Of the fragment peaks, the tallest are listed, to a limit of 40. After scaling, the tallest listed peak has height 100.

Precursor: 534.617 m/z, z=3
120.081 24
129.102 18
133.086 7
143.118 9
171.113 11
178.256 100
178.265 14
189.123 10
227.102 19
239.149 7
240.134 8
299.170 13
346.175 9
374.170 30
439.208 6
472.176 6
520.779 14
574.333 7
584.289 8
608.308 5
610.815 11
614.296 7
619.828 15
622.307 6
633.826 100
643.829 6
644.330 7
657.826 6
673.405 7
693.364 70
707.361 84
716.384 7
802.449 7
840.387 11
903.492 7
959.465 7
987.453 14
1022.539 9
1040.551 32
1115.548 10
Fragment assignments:
y2+ +IG	189.123
b2+ +VA	171.113
b3+ +Q	299.170
b5+ +KF	574.333
b6+ +V	673.405
b7+ +E	802.449
b8+ +T	903.492
b9+ +H	1040.551
b9++	520.779
b11++ +PE	633.826
b12++ +F	707.361
y11-NH3++	643.829
b9-H2O+	1022.539
a2+	143.118
int. PE	227.102
int. PEF	374.170
imm F	120.081
y11-NH3++ isotope	644.330
Matches:
#1 VAQKFVETHPEFIG | secure, 99%
Calculated monoisotopic mass: 1600.8249 Da
Explained intensity: 53%
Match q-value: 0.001
Source protein: Adenosine deaminase 2 (ADA2, Q9NZK5)
Residues: 272-285
Organism: Homo sapiens
Precursor neutral mass: 1600.829 Da
Order not fixed by the main ion series: V1-A2, K4-F5, P10-E11, I13-G14

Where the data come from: The sample was obtained from Homo sapiens. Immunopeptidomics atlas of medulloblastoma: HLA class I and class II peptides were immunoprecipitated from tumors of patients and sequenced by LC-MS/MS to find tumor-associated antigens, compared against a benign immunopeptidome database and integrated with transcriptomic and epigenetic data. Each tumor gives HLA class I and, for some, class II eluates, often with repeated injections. The peptides were measured without protease digestion. Run on Orbitrap Fusion Lumos, fragmented with HCD.